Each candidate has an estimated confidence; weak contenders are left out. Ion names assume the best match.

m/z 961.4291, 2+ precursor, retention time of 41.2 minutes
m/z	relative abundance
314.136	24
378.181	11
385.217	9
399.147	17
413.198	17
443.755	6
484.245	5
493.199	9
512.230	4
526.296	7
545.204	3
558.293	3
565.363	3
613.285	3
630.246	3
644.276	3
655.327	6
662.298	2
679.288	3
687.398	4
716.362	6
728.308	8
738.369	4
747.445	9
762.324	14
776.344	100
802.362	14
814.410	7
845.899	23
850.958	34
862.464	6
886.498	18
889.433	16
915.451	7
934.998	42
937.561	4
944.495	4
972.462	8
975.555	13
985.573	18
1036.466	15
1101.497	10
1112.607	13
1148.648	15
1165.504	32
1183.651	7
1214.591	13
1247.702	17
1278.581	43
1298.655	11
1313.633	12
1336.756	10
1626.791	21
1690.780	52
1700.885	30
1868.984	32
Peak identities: {"378.181": "y3", "493.199": "y4", "679.288": "y5", "776.344": "y6", "889.433": "y7", "1036.466": "y8", "1165.504": "y9", "1278.581": "y10", "1690.780": "y14", "845.899": "y14^2", "545.204": "b5", "644.276": "b6", "972.462": "y8-CH4SO", "1214.591": "y10-CH4SO", "1626.791": "y14-CH4SO", "314.136": "int PTD", "655.327": "int PTDVLE"}
Proposed peptide: AC[+57.0215]PTDVLEM[+15.9949]IPWDGC[+71.0371]K
Match probability: 0.75
Measured neutral mass: 1920.844 Da

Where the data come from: Sampled organism(s): Arabidopsis thaliana. Sample conditions: strain: Col-0; time: 2.5 weeks growth; medium: soil, 16 hour photoperiod. Protease used: trypsin. Instrument used: Q Exactive.